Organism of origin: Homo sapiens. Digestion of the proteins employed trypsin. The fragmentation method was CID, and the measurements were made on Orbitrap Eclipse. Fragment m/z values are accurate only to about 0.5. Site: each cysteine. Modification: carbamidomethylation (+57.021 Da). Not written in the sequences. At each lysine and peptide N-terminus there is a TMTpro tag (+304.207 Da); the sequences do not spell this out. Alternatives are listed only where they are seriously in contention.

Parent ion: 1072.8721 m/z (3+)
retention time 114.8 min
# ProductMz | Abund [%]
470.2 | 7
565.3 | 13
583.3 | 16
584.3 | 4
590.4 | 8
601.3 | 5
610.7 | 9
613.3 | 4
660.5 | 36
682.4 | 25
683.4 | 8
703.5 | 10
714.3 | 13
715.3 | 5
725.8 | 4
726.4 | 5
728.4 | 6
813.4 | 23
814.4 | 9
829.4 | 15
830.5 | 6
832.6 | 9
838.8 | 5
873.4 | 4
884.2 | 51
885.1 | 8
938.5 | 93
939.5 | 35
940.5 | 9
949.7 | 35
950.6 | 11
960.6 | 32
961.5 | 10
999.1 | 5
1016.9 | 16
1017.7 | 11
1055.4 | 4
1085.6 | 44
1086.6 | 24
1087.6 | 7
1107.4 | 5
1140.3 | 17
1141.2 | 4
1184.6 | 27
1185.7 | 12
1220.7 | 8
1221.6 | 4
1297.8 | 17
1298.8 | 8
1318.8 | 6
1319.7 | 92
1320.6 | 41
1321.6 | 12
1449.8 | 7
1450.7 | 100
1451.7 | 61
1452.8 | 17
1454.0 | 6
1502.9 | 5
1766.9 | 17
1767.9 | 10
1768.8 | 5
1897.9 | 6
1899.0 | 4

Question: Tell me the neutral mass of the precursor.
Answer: With 1.00728 as the proton mass, (m/z − 1.00728) × 3 = 3215.594 Da.

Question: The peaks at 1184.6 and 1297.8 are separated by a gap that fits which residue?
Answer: Spacing 113.2 -> leucine or isoleucine (L/I), residue mass 113.1.

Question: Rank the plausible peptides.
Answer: DAVLEDCLVMPDQEIVFPLDMGIVGH - high, 99%

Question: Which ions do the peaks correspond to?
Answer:
m/z 470.2: y9(2+)
m/z 590.4: b3
m/z 613.3: y6
m/z 660.5: b9(2+)
m/z 703.5: b4
m/z 714.3: y13(2+)
m/z 728.4: y7
m/z 832.6: b5
m/z 884.2: y16(2+)
m/z 938.5: y9
m/z 939.5: y9 isotope
m/z 949.7: y17(2+)
m/z 960.6: b14(2+)
m/z 999.1: y18(2+)
m/z 1016.9: b15(2+)
m/z 1085.6: y10
m/z 1086.6: y10 isotope
m/z 1107.4: b7
m/z 1140.3: b17(2+)
m/z 1184.6: y11
m/z 1185.7: y11 isotope
m/z 1220.7: b8
m/z 1221.6: b8 isotope
m/z 1297.8: y12
m/z 1298.8: y12 isotope
m/z 1319.7: b9
m/z 1320.6: b9 isotope
m/z 1450.7: b10
m/z 1451.7: b10 isotope
m/z 1502.9: b24(2+)
m/z 1766.9: y16
m/z 1767.9: y16 isotope
m/z 1897.9: y17
m/z 1899.0: y17 isotope

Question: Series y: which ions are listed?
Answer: y6, y7, y9, y10, y11, y12, y13, y16, y17 and y18.